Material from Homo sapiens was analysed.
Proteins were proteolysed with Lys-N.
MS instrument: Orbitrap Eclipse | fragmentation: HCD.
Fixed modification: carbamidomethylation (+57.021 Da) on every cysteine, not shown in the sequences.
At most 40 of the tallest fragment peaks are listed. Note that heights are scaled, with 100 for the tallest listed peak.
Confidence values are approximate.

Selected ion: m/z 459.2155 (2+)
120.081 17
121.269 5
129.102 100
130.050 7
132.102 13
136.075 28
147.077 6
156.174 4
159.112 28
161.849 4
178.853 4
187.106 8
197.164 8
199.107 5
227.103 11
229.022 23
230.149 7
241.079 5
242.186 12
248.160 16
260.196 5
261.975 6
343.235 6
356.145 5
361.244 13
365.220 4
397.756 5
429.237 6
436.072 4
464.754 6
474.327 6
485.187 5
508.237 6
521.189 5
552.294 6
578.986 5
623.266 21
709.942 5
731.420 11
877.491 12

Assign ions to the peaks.
132.102 -> y1 +L | 508.237 -> b4 | 623.266 -> b5 +D | 230.149 -> a2 | 136.075 -> immonium Y

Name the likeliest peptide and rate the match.
KESYDYL (highly likely)

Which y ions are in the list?
y1.

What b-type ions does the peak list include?
b4 and b5.

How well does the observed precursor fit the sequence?
The mass error is -1.5 ppm, as the calculated m/z is 459.2162.

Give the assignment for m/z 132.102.
The identity of the m/z 132.102 peak is y1: the last residue (L), charge 1+.